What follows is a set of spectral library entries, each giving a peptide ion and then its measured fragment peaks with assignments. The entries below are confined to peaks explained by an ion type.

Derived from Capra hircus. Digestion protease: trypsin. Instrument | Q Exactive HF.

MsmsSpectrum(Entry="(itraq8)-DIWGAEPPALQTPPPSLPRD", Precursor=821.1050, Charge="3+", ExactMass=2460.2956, masses=[101.071, 102.055, 141.102, 159.092, 167.118, 169.097, 195.113, 242.151, 266.150, 282.182, 342.687, 370.172, 379.236, 387.199, 391.214, 395.230, 410.240, 420.236, 439.743, 505.329, 507.294, 533.320, 587.315, 684.369, 691.404, 719.401, 764.403, 776.422, 781.419, 819.466, 847.460, 861.448, 878.473, 948.510, 976.501, 979.522, 1073.563, 1090.556, 1107.578, 1241.648, 1242.651], heights=[14, 11, 10, 6, 13, 18, 24, 7, 45, 8, 14, 17, 16, 21, 33, 6, 7, 97, 15, 6, 20, 47, 9, 48, 10, 23, 16, 48, 48, 15, 47, 13, 100, 17, 100, 24, 6, 8, 7, 7, 7], ion=["imm Q", "imm E", "int(PA-CO)", "imm W", "int(PP-CO)", "int(PA)", "int(PP)", "int(LQ)", "int(PPA)", "int(PAL)", "y6++", "y3-NH3", "int(PPAL)", "y3", "y7++", "int(PPSL)", "int(PALQ)", "b1", "y8++", "a2", "int(PPALQ)", "b2", "y5", "y6", "a3", "b3", "y7-NH3", "b4", "y7", "a5", "b5", "y8-NH3", "y8", "a6", "b6", "y9", "b7", "y10-NH3", "y10", "b9", "b9 M+1"])
Conf.: 99%

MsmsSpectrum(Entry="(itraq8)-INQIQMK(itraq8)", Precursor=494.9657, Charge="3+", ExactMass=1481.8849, masses=[101.071, 104.053, 305.209, 390.297, 418.293, 451.314, 504.339, 532.335, 582.355, 632.399, 643.369, 660.393, 692.403, 693.388, 710.417, 773.477], heights=[52, 10, 46, 10, 100, 59, 8, 62, 28, 15, 8, 69, 7, 17, 11, 7], ion=["imm Q", "imm M", "tag ion", "a1", "b1", "y1", "a2", "b2", "y2", "a3", "b3-NH3", "b3", "y3-H2O", "y3-NH3", "y3", "b4"])
Conf.: 99%

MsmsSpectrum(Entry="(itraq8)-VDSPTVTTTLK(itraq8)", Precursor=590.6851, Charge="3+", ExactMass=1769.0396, masses=[157.097, 167.082, 181.097, 185.092, 199.108, 268.128, 286.140, 305.208, 404.276, 451.314, 519.304, 564.398, 578.340, 588.326, 606.336, 665.444, 766.496, 776.442, 786.426, 804.436, 867.542, 875.508, 903.493, 986.540], heights=[10, 6, 12, 29, 9, 14, 8, 25, 46, 100, 83, 38, 10, 27, 77, 26, 12, 10, 65, 61, 8, 14, 17, 6], ion=["int(SP-CO)", "int(SP-H2O)", "int(PT-H2O)", "int(SP)", "int(PT)", "int(SPT-H2O)", "int(SPT)", "tag ion", "b1", "y1", "b2", "y2", "a3", "b3-H2O", "b3", "y3", "y4", "a5", "b5-H2O", "b5", "y5", "a6", "b6", "b7-H2O"])
Conf.: 99%